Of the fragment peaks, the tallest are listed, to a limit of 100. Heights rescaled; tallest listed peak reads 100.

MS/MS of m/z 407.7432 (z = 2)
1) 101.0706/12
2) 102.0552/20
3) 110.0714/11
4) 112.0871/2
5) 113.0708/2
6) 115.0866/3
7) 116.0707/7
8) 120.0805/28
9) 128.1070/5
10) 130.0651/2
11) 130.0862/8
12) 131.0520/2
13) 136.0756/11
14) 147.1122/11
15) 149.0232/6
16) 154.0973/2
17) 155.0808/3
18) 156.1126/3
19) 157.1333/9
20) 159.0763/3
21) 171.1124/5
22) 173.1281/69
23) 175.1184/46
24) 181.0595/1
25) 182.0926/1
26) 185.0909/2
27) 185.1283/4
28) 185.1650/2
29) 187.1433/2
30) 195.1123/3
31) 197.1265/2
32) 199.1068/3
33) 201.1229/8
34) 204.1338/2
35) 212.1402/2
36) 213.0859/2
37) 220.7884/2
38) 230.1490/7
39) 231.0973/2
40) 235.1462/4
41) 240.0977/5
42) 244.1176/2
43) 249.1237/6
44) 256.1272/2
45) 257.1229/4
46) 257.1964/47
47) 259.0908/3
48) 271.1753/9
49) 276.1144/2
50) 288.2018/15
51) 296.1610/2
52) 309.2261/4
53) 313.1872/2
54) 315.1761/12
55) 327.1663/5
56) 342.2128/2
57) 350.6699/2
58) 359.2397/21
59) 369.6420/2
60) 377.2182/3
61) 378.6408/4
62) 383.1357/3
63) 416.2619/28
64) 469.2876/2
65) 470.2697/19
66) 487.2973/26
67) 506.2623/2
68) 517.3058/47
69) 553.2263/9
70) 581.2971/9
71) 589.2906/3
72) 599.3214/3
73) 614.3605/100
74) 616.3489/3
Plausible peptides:
* TVPTGALR, almost certain
Modifications: none
Molecular formula: C35H63N11O11
Calculated mass: 813.4709 Da
Matched intensity: 53%
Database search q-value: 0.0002
Protein: Thiol reductant ABC exporter, CydC subunit (HMPREF9195_02274, A0AA87NP37)
Observed mass: 813.472 Da
Fragment matches: imm(R-NH3) 112.0871, internal AL-CO 157.1333, internal TG 159.0763, internal PT-CO 171.1124, a2 173.1281, y1 175.1184, internal AL 185.1283, internal VP 197.1265, internal PT 199.1068, b2 201.1229, internal PTG 256.1272, y2-NH3 271.1753, y2 288.2018, internal PTGA 327.1663, y3-NH3 342.2128, y3 359.2397, y4 416.2619, y5 517.3058, y6 614.3605

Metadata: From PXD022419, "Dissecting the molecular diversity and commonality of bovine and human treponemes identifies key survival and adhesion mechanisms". Sample conditions: material: cell pellet. Digestion enzyme: trypsin. The mass spectrometer used for acquisition was Q Exactive.